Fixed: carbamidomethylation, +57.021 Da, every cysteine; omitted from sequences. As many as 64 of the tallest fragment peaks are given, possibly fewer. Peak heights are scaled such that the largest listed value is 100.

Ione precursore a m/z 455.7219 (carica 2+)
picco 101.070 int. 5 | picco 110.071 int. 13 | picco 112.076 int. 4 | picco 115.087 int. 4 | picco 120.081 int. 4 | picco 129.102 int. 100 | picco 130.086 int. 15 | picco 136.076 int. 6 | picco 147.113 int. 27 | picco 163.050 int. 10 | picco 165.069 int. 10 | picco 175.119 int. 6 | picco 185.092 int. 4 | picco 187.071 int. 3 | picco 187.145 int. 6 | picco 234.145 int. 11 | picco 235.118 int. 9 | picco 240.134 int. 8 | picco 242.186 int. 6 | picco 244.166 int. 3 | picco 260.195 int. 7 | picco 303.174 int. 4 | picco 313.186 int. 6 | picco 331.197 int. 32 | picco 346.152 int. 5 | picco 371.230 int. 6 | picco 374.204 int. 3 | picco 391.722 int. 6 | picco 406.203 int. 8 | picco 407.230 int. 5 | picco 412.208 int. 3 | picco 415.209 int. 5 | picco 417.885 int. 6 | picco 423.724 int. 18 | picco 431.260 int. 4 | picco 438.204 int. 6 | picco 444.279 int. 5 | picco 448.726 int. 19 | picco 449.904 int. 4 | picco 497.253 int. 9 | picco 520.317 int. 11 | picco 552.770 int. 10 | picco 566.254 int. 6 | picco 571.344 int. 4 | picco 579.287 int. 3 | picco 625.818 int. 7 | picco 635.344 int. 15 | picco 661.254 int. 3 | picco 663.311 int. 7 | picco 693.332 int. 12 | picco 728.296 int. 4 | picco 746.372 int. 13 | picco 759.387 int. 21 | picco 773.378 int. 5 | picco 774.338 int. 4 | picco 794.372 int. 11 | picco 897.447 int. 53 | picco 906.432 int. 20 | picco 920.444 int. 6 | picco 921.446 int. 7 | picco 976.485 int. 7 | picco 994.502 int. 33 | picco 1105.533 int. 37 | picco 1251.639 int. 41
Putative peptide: M[Oxidation]QDLM[Oxidation]IK
Assignment confidence: 0.90
Formula: C37H67N9O13S2
Calculated mass: 909.4300 Da
Precursor error: -0.8 ppm
Backbone bonds with an ion: 5 of 6
Measured neutral mass: 909.429 Da
Explained peaks:
m/z 101.070: imm Q
m/z 129.102: y1-H2O
m/z 130.086: y1-NH3
m/z 147.113: y1
m/z 260.195: y2
m/z 407.230: y3
m/z 423.724: prec-CH4SO²⁺
m/z 520.317: y4
m/z 571.344: y5-CH4SO
m/z 635.344: y5
m/z 746.372: y6-NH3
Likely also present: LKEPHGEELPSK (3+, m/z 455.25): y2 234.145, b2 242.186, y3 331.197, b3 371.230, y4 444.279, y7 759.387, b8 920.444

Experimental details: Sample from Drosophila melanogaster. Sample conditions: strain: w1118; material: sperm from seminal vesicles; time: 7 days old; medium: cornmeal medium. Digestion protease: trypsin. Spectra from Q Exactive.